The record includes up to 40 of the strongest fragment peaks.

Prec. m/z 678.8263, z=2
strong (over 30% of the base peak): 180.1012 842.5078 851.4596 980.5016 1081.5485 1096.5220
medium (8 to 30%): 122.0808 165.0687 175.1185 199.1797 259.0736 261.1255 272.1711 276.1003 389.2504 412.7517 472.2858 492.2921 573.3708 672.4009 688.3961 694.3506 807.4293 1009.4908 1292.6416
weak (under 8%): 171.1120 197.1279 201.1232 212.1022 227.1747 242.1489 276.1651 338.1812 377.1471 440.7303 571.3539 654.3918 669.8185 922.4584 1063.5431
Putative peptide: M[+15.9949]QTEYDALITR [99%]
Modified residues: oxidation on M1
Molecular formula: C57H93N15O21S
Error: -0.8 ppm
Bonds covered: 8 of 10
Precursor neutral mass: 1355.638 Da
Assignments:
m/z 175.12: y1
m/z 212.10: b2-CH4SO
m/z 259.07: b2-NH3
m/z 276.10: b2
m/z 276.17: y2
m/z 377.15: b3
m/z 389.25: y3
m/z 573.37: y5
m/z 669.82: p-H2O(2+)
m/z 688.40: y6
m/z 851.46: y7
m/z 980.50: y8
m/z 1063.54: y9-H2O
m/z 1081.55: y9

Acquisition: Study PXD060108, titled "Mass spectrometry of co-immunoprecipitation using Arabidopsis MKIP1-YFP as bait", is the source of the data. Species sampled: Arabidopsis thaliana. Experimental condition: strain: Col-0; extract: anti-YFP co-immunoprecipitate. The digest was prepared with trypsin. Acquisition instrument: Q Exactive. The peak lists were processed by MaxQuant, which moves fragments of known charge to their 1+ m/z.